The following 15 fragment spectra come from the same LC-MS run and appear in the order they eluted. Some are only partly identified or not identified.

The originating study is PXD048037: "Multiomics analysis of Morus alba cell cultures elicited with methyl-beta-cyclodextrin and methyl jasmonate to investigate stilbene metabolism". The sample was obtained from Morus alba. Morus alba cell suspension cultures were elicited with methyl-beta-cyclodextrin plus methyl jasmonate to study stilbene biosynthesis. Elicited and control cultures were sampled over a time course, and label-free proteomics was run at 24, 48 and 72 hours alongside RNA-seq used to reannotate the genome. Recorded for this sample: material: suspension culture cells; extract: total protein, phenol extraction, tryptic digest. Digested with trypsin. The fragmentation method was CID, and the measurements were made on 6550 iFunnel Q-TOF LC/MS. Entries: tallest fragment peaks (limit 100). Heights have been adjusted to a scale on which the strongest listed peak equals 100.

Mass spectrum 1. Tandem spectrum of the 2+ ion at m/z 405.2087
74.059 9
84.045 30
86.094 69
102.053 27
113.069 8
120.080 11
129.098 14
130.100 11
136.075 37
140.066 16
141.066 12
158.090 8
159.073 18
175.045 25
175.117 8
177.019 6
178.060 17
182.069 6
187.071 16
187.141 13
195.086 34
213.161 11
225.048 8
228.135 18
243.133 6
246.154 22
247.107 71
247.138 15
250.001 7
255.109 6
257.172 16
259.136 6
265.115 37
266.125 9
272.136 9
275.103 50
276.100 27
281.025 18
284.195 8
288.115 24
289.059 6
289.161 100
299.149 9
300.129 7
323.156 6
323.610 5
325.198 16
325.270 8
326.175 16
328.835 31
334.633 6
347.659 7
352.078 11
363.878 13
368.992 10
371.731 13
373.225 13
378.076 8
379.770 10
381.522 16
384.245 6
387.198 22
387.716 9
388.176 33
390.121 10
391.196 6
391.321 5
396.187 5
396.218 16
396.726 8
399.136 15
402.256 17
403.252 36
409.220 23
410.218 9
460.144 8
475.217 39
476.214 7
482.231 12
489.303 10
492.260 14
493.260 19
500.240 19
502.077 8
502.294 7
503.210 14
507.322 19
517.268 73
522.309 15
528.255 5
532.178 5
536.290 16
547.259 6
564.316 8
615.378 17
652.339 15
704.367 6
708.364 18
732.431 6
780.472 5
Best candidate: TGELYAR
Posterior probability: 90%
Interpreted peaks: 74.06 is a1, 84.05 is Imm-E-H2O, 86.09 is Imm-L/I, 102.05 is Imm-E, 136.08 is Imm-Y, 141.07 is b2-H2O, 158.09 is y1-NH3, 159.07 is b2, 175.12 is y1, 246.15 is y2, 288.12 is b3, 326.18 is y5^2+, 409.22 is y3, 522.31 is y4, 708.36 is y6

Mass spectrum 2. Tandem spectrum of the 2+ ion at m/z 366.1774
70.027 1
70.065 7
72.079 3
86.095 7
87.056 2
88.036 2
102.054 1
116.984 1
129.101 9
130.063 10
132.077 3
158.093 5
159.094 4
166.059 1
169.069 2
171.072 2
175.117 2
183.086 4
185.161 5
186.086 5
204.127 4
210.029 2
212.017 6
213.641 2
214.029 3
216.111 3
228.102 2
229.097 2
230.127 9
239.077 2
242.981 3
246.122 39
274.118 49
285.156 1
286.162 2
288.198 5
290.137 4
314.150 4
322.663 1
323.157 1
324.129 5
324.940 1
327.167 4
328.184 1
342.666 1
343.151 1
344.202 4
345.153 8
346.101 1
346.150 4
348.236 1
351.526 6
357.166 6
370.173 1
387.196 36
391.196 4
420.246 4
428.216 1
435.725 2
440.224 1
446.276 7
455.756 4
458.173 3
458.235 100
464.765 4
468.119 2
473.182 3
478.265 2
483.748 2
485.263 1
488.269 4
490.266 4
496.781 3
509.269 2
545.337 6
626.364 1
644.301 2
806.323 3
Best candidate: no peptide assigned

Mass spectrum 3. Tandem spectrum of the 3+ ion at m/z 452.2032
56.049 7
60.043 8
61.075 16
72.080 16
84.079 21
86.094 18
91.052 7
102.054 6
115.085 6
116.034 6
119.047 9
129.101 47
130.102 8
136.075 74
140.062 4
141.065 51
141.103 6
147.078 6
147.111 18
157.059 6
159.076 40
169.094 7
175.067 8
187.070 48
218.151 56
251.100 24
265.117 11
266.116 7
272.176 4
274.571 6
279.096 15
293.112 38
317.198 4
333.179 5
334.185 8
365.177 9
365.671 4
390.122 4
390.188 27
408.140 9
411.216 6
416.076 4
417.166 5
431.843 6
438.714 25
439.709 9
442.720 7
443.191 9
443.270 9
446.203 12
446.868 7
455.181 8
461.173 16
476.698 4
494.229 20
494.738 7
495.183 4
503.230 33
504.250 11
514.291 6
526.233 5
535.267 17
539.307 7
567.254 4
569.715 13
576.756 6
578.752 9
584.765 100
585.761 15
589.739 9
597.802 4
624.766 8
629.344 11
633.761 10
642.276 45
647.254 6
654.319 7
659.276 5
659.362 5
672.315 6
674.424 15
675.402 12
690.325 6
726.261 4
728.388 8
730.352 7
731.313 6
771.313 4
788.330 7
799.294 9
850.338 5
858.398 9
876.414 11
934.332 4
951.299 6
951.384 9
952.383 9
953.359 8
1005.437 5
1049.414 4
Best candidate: none found

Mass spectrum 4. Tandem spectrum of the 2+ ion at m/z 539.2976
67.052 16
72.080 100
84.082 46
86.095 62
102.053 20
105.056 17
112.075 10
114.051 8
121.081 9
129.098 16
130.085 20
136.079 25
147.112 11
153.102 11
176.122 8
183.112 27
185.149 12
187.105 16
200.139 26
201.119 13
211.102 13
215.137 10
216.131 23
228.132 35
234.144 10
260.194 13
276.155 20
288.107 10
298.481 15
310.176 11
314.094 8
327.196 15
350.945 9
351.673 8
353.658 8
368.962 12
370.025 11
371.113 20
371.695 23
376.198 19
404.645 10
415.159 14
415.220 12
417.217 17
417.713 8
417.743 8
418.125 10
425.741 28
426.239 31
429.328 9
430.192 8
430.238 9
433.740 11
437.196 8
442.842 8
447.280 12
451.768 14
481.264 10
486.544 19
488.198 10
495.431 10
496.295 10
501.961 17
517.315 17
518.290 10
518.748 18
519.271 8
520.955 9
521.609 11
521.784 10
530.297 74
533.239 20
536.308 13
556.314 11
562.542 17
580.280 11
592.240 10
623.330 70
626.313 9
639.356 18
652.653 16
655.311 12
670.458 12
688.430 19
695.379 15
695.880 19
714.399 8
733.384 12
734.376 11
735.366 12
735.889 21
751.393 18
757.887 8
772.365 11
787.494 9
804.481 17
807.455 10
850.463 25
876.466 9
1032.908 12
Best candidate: QVVQSFLEK
Posterior probability: 65%
Other candidates: something unlisted - 35%
Interpreted peaks: 72.08 is Imm-V, 86.10 is Imm-L/I, 130.09 is y1-NH3, 147.11 is y1, 200.14 is a2, 211.10 is b2-NH3, 228.13 is b2, 276.16 is y2, 310.18 is b3-NH3, 327.20 is b3, 376.20 is y6^2+, 417.22 is y7-NH3^2+, 425.74 is y7^2+, 518.29 is y4-H2O, 519.27 is y4-NH3, 530.30 is precursor-H2O^2+, 536.31 is y4, 623.33 is y5, 733.38 is y6-H2O, 734.38 is y6-NH3, 751.39 is y6, 850.46 is y7

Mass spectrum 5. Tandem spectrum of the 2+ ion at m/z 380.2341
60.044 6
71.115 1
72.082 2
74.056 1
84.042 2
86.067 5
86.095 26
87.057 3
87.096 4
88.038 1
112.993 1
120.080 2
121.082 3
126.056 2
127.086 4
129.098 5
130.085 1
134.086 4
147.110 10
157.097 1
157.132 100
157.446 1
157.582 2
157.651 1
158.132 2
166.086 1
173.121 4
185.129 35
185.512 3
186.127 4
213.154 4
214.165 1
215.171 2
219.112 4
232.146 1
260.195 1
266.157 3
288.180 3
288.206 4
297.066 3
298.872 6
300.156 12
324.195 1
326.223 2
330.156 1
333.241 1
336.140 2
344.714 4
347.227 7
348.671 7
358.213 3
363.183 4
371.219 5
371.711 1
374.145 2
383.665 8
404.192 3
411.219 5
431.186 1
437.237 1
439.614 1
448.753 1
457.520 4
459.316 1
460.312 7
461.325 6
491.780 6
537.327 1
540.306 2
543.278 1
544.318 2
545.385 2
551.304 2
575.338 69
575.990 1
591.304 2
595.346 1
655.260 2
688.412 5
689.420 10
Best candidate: ALDISLK
Posterior probability: 85%
Other candidates: something unlisted - 15%
Interpreted peaks: 60.04 is Imm-S, 86.10 is Imm-L/I, 88.04 is Imm-D, 130.09 is y1-NH3, 147.11 is y1, 157.13 is a2, 185.13 is b2, 260.20 is y2, 300.16 is b3, 344.71 is y6^2+, 347.23 is y3, 460.31 is y4, 575.34 is y5, 595.35 is b6-H2O, 688.41 is y6

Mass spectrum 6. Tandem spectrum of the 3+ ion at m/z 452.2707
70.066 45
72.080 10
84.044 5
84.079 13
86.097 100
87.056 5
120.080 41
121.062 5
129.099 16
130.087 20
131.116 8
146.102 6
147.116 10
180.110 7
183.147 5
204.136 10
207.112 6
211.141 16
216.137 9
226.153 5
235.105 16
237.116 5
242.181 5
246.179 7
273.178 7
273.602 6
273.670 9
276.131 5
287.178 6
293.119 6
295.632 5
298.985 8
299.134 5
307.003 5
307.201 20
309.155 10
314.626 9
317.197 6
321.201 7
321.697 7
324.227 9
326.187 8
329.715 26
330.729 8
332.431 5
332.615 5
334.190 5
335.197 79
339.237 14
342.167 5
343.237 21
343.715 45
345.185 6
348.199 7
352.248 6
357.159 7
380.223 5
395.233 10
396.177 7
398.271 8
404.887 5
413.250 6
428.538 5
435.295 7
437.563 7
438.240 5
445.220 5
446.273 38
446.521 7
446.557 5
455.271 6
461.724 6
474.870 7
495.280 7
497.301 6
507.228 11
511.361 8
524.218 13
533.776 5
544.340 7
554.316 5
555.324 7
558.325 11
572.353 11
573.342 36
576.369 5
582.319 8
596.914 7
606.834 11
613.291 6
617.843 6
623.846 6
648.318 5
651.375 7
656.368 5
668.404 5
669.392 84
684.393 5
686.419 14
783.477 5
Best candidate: FSKPLLPTQPVK
Posterior probability: 80%
Other candidates: something unlisted - 20%
Interpreted peaks: 70.07 is Imm-P, 72.08 is Imm-V, 84.04 is Imm-Q-NH3, 86.10 is Imm-L/I, 120.08 is Imm-F, 130.09 is y1-NH3, 207.11 is a2, 226.15 is internal KP, 235.11 is b2, 246.18 is y2, 287.18 is b5^2+, 324.23 is internal PLL, 335.20 is y6^2+, 339.24 is internal KPL, 343.24 is y3, 343.72 is b6^2+, 446.27 is precursor-H2O^3+, 555.32 is b10^2+, 573.34 is b5, 651.38 is y6-H2O, 668.40 is b6-H2O, 669.39 is y6, 686.42 is b6, 783.48 is b7

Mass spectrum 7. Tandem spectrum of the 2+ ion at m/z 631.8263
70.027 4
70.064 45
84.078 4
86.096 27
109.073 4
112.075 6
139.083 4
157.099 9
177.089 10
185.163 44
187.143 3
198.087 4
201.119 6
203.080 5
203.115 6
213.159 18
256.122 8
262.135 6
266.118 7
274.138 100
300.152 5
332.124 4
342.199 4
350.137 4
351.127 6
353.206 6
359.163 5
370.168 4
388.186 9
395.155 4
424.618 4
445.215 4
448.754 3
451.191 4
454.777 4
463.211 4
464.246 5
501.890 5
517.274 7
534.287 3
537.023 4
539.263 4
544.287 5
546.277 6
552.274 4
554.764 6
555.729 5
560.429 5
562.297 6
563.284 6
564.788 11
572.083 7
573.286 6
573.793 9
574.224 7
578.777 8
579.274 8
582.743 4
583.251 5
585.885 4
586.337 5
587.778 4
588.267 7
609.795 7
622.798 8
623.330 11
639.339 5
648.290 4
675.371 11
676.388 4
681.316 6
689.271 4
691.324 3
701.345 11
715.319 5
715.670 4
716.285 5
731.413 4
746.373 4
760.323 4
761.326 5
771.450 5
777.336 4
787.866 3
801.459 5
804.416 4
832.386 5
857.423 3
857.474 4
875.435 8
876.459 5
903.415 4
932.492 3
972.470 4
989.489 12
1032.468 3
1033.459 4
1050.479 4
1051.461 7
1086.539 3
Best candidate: unassigned

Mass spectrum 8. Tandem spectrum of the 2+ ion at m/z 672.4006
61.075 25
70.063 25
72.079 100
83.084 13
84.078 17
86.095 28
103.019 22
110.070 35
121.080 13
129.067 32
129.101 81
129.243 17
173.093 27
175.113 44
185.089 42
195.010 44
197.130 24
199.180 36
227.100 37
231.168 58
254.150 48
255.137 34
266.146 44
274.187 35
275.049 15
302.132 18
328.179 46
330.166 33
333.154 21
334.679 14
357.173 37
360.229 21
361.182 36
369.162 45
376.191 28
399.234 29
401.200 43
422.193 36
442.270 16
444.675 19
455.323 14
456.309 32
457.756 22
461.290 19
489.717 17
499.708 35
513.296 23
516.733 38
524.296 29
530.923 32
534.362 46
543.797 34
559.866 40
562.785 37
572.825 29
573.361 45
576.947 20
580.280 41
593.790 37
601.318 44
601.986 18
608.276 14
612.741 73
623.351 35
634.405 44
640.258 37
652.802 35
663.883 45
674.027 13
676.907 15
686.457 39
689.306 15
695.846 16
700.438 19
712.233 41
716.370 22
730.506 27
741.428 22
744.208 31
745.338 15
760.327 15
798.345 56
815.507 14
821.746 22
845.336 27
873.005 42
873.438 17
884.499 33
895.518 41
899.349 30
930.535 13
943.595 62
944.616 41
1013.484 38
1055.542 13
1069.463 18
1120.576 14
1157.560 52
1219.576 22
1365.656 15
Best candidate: VTAEKEILSVVR
Posterior probability: 95%
Interpreted peaks: 72.08 is Imm-V, 86.10 is Imm-L/I, 254.15 is b3-H2O, 274.19 is y2, 401.20 is b4, 442.27 is y4-H2O, 573.36 is y5, 663.88 is precursor-NH3^2+, 686.46 is y6, 815.51 is y7, 884.50 is b8, 943.60 is y8

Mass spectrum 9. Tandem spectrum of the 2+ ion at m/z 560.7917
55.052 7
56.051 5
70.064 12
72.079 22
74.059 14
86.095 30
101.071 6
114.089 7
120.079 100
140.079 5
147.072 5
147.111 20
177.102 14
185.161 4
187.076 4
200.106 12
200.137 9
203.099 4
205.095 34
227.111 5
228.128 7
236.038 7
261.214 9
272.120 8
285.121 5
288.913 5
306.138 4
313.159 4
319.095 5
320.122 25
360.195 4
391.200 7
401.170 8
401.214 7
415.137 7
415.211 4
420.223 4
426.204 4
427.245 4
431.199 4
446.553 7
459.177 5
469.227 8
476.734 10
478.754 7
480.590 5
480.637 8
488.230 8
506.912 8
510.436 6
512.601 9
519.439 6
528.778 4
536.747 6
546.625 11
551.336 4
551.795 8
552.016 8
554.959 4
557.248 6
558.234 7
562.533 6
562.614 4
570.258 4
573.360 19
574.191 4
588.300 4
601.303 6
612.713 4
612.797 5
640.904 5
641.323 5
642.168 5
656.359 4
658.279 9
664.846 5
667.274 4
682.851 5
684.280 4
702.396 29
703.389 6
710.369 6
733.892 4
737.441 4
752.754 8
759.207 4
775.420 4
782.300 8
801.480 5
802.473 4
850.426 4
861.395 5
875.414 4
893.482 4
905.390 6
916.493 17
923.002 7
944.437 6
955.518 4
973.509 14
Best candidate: FGDVEDVVIK
Posterior probability: 90%
Interpreted peaks: 72.08 is Imm-V, 86.10 is Imm-L/I, 120.08 is Imm-F, 147.11 is y1, 177.10 is a2, 205.10 is b2, 320.12 is b3, 478.75 is y9-NH3^2+, 551.80 is precursor-H2O^2+, 573.36 is y5, 702.40 is y6, 801.48 is y7, 861.40 is b8, 916.49 is y8, 955.52 is y9-H2O, 973.51 is y9

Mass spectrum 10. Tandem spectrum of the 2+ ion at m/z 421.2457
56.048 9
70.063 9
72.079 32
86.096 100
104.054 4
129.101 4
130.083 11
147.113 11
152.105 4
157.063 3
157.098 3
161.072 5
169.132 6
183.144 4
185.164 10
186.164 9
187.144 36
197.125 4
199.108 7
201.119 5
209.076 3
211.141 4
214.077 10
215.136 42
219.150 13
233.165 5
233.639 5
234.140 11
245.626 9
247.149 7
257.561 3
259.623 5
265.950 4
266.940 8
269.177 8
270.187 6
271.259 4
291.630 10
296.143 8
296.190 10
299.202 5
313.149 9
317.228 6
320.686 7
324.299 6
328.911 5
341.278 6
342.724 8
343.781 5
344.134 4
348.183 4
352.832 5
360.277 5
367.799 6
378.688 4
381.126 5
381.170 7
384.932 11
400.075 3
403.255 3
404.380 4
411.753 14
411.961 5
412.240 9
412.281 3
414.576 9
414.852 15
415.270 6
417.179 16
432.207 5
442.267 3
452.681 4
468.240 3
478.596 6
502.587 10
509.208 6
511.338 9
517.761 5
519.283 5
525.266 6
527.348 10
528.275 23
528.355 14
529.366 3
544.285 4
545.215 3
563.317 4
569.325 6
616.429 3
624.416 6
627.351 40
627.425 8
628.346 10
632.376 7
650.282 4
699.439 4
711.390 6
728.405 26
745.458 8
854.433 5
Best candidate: LTVFFSK
Posterior probability: 40%
Other candidates: something unlisted - 60%
Interpreted peaks: 72.08 is Imm-V, 86.10 is Imm-L/I, 129.10 is y1-H2O, 147.11 is y1, 187.14 is a2, 197.13 is b2-H2O, 215.14 is b2, 412.24 is precursor-H2O^2+, 528.28 is y4, 627.35 is y5, 728.41 is y6

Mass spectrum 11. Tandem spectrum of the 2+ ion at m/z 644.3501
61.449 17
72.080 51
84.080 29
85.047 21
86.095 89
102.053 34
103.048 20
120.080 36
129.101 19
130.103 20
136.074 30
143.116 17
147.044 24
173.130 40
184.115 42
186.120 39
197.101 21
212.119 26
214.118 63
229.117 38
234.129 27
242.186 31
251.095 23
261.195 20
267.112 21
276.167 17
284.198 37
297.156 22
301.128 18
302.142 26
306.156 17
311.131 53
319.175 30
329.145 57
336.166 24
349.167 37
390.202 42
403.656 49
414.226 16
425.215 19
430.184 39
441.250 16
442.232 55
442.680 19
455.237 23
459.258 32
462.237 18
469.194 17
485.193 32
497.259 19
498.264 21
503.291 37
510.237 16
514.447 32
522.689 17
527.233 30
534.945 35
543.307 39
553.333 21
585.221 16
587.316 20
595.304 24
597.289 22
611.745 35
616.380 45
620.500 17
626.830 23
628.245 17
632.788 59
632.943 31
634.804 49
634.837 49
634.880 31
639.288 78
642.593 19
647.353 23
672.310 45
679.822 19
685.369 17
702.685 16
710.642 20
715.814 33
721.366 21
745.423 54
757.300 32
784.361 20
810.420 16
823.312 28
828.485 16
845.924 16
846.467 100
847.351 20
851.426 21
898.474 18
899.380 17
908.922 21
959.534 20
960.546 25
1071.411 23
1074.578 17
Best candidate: not identified

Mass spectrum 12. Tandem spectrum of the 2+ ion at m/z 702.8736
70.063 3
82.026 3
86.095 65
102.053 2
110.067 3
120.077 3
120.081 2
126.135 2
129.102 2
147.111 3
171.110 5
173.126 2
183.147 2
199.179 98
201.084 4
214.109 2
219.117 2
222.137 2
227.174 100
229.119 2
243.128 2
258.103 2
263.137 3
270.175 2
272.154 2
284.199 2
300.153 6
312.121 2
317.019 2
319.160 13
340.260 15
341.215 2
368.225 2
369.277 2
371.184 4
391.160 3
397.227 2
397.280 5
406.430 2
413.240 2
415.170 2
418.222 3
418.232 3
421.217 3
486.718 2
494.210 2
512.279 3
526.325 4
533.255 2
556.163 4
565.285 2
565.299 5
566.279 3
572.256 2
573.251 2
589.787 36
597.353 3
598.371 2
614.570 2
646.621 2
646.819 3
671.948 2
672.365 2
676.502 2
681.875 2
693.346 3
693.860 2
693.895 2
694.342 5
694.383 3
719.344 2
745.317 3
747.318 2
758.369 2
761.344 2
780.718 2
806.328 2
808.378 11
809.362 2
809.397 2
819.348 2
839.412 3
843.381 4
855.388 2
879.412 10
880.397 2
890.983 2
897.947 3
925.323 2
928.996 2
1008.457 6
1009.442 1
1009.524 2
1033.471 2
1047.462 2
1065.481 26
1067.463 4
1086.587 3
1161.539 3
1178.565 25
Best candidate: no confident match

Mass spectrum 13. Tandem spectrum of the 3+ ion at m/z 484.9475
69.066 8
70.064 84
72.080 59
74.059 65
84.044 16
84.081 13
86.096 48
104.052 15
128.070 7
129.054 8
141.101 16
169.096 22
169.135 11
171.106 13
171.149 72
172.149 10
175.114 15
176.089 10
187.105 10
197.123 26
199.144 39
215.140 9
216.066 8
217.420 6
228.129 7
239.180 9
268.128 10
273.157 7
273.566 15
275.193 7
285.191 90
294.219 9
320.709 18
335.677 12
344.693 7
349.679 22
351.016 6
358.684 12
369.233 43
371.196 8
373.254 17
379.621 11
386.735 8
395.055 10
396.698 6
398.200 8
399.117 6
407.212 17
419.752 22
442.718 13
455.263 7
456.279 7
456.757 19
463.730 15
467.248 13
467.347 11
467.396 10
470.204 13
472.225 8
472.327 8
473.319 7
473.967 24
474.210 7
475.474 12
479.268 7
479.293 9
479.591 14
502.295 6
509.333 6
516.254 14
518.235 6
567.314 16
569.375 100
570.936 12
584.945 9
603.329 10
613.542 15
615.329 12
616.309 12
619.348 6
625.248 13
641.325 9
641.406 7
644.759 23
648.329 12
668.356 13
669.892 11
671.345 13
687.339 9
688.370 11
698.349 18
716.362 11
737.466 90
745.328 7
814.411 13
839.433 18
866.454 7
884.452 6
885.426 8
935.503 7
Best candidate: VVGDLMTPAPVVVR
Posterior probability: 99%
Interpreted peaks: 70.06 is Imm-P, 72.08 is Imm-V, 74.06 is Imm-T, 86.10 is Imm-L/I, 104.05 is Imm-M, 141.10 is internal PA-CO, 169.10 is internal PA, 171.15 is a2, 199.14 is b2, 285.19 is y5^2+, 320.71 is y6^2+, 369.23 is y7^2+, 371.20 is b4, 373.25 is y3, 472.33 is y4, 479.27 is precursor-NH3^3+, 569.38 is y5, 688.37 is a7, 698.35 is b7-H2O, 716.36 is b7, 737.47 is y7, 866.45 is b9-H2O, 884.45 is b9

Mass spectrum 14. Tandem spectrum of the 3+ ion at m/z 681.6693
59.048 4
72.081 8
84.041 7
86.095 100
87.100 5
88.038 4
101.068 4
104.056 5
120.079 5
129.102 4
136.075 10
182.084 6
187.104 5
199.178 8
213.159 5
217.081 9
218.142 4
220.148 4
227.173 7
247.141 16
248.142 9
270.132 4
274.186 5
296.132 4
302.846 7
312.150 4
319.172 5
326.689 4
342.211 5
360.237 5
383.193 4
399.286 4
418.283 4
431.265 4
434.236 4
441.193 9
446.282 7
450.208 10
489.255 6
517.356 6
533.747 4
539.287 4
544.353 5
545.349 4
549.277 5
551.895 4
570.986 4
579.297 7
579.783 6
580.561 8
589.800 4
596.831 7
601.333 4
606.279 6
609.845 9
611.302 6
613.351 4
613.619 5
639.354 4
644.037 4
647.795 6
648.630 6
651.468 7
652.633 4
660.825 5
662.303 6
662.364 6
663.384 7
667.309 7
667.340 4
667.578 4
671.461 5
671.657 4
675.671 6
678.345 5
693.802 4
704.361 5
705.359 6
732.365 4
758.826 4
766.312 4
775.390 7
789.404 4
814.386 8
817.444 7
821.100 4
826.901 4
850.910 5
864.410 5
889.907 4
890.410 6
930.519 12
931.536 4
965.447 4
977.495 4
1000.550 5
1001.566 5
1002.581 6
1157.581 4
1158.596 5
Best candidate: unassigned

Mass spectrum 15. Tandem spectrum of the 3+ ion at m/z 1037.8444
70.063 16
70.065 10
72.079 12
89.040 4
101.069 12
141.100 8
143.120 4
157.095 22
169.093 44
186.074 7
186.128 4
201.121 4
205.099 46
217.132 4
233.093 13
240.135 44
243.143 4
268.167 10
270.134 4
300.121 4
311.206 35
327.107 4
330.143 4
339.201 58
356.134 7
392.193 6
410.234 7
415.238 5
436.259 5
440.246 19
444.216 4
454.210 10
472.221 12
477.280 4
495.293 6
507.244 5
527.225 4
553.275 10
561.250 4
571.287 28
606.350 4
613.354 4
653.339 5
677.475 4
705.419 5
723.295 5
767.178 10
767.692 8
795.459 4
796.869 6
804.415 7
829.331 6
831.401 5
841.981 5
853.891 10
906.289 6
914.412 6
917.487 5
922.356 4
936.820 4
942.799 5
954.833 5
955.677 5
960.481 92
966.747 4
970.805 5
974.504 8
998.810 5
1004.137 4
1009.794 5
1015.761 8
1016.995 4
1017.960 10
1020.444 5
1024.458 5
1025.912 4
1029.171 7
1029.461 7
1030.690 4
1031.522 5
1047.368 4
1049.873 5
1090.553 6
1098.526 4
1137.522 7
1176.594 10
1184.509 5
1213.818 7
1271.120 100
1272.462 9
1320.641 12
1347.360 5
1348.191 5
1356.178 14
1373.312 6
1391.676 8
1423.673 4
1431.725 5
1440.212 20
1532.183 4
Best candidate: no reliable match